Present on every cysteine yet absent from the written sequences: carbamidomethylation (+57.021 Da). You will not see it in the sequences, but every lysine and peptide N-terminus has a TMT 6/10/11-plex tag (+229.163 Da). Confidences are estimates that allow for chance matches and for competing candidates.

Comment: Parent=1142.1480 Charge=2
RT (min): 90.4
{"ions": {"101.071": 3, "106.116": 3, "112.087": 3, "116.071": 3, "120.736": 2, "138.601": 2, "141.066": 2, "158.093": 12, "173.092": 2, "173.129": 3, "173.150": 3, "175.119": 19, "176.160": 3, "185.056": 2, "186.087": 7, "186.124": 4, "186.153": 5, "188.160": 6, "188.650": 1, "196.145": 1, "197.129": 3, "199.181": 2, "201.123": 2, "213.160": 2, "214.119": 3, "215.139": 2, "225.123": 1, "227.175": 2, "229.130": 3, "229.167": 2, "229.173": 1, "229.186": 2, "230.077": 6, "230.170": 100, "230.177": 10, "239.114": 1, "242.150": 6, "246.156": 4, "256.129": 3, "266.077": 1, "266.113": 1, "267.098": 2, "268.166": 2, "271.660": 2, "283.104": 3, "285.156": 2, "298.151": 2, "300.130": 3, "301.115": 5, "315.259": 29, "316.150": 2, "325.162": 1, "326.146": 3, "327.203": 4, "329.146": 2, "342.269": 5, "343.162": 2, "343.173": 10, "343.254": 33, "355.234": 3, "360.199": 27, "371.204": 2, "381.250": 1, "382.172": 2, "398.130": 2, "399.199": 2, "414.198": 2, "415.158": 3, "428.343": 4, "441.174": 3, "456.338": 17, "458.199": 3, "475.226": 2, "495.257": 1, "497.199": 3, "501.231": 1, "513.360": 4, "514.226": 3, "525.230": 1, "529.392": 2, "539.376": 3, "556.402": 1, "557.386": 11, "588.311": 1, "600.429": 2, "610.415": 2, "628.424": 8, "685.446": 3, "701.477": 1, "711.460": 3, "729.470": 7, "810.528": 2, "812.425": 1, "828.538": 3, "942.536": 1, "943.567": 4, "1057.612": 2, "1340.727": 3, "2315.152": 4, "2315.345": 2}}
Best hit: ILTATVDNANVLLQIDNAR
Match confidence: 0.99
Modified residues: only the fixed ones
Elemental formula: C96[13C]4H172N27[15N]O32
Calculated monoisotopic mass: 2282.2797 Da
Mass error: +0.8 ppm
Bonds covered: 14 of 18
Precursor neutral mass: 2282.281 Da
Identified fragments: 230.17 is cleaved tag, 343.25 is b1, 315.26 is a1, 360.20 is y3, 175.12 is y1, 456.34 is b2, 158.09 is y1-NH3, 557.39 is b3, 343.17 is y3-NH3, 628.42 is b4, 186.09 is internal NA, 729.47 is b5, 230.08 is internal DN, 242.15 is internal LQ, 301.12 is internal DNA, 428.34 is a2, 943.57 is b7, 186.12 is internal NV-CO, 327.20 is internal NVL, 246.16 is y2, 229.13 is y2-NH3, 112.09 is R-NH3 immonium, 415.16 is internal DNAN, 173.13 is internal TV-CO, 539.38 is b3-H2O, 214.12 is internal NV, 711.46 is b5-H2O, 355.23 is internal LLQ, 300.13 is internal NAN, 197.13 is internal LT-H2O, 1340.73 is y12, 828.54 is b6, 458.20 is y4-NH3, 101.07 is Q immonium, 316.15 is internal TVD, 173.09 is internal TA, 529.39 is a3, 475.23 is y4, 610.42 is b4-H2O, 414.20 is internal IDNA, 213.16 is internal VL, 1057.61 is b8, 343.16 is internal IDN, 285.16 is internal ANV, 199.18 is internal LL-CO, 329.15 is internal VDN, 201.12 is internal TV, 399.20 is internal NANV, 600.43 is a4, 227.18 is internal LL, 810.53 is b6-H2O, 215.14 is internal LT, 701.48 is a5, 588.31 is y5, 942.54 is y8, 812.43 is y7-NH3

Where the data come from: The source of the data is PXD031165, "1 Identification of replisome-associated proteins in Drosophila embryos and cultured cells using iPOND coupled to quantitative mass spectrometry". The sample material stems from Drosophila melanogaster. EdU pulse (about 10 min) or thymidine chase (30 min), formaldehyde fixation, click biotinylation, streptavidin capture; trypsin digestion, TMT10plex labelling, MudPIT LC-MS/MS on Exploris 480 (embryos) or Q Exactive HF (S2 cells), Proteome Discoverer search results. Sample details: material: whole embryos; time: 3-5 h after egg laying (post-MZT); extract: iPOND streptavidin pull-down of EdU-labelled nascent chromatin; multiplexed conditions: EdU pulse and thymidine chase replicates. Protein cleavage by trypsin. Fragmentation method: HCD.